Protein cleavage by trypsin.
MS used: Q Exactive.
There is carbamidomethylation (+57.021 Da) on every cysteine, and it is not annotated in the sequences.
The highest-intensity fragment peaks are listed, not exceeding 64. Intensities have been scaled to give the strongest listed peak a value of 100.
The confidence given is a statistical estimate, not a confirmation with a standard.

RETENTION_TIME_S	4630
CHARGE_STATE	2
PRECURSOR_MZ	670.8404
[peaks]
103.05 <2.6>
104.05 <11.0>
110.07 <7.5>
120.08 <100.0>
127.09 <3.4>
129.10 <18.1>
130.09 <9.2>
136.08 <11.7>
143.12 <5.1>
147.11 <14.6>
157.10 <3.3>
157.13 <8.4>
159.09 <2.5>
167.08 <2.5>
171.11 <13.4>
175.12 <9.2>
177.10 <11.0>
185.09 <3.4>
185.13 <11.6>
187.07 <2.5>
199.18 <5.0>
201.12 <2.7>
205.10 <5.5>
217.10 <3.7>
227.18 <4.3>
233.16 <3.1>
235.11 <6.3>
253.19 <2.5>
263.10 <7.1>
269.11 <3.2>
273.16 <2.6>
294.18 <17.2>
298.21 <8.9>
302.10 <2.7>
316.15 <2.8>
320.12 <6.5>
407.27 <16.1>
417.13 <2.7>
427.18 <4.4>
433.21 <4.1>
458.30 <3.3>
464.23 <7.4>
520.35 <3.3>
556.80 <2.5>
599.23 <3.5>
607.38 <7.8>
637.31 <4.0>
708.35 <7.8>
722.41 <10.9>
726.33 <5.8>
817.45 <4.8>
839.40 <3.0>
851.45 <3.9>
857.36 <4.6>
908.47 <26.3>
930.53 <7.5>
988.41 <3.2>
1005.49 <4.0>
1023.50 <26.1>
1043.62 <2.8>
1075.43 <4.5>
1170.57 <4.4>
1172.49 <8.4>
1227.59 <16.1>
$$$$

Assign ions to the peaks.
m/z 147.11: y(1)
m/z 294.18: y(2)
m/z 407.27: y(3)
m/z 520.35: y(4)
m/z 607.38: y(5)
m/z 722.41: y(6)
m/z 851.45: y(7)
m/z 908.47: y(8)
m/z 1023.50: y(9)
m/z 1170.57: y(10)
m/z 1227.59: y(11)
m/z 171.11: b(2)
m/z 433.21: b(4)
m/z 129.10: y(1)-H2O
m/z 130.09: y(1)-NH3
m/z 1005.49: y(9)-H2O
m/z 143.12: a(2)
m/z 177.10: int GF-CO
m/z 187.07: int GE
m/z 199.18: int IL-CO
m/z 201.12: int SI
m/z 205.10: int GF
m/z 227.18: int IL
m/z 235.11: int FD-CO
m/z 263.10: int FD
m/z 302.10: int DGE
m/z 316.15: int DSI
m/z 320.12: int GFD
m/z 417.13: int DGED
m/z 120.08: immonium F

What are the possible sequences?
LGFDGEDSILFK, 99%
Looks chimeric with: HMASPLAMPSMMFDSMAR, charge 3, m/z 670.96; its peaks: y(1) 175.12, b(2) 269.11, b(4) 427.18, y(4) 464.23, b(6) 637.31, b(7) 708.35, y(6) 726.33, y(7) 857.36, y(9) 1075.43, y(10) 1172.49